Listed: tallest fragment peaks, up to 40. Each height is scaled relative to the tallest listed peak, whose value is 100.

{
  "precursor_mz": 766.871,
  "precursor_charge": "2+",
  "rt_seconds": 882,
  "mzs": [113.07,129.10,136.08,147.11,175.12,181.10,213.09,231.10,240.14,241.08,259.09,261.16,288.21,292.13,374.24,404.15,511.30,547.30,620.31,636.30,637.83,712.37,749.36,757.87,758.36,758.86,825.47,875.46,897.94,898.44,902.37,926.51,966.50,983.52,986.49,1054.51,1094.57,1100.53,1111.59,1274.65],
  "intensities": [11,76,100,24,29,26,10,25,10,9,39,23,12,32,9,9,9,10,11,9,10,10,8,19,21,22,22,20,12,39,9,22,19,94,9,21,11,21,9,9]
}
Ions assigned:
129.10,y1-H2O+
136.08,imm Y
147.11,y1+
231.10,a2+
241.08,b2-H2O+
259.09,b2+
261.16,y2+
292.13,internal YQ
374.24,y3+
404.15,b3-H2O+
511.30,y4+
547.30,y10-H2O++
637.83,y11++
712.37,y6+
757.87,parent-H2O++
758.36,parent-NH3++
758.86,parent-NH3++ M+1
825.47,y7+
926.51,y8+
966.50,y9-NH3+
983.52,y9+
1094.57,y10-NH3+
1111.59,y10+
1274.65,y11+
What it could be:
  EEYQGTLNSHLNK (0.99)
Modified residues: none
Molecular formula: C65H101N19O24
Calculated monoisotopic mass: 1531.7267 Da
Explained intensity: 71%
From protein: Inhibitor of Bruton tyrosine kinase (IBTK, Q9P2D0)

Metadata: The sample was prepared from Homo sapiens. Sample details: run type: fraction series; strain: Hep3B; material: cells; health: hepatocellular carcinoma; method: Q Exactive, data-dependent LC-MS/MS; fraction: fraction 21. Ions fragmented via HCD.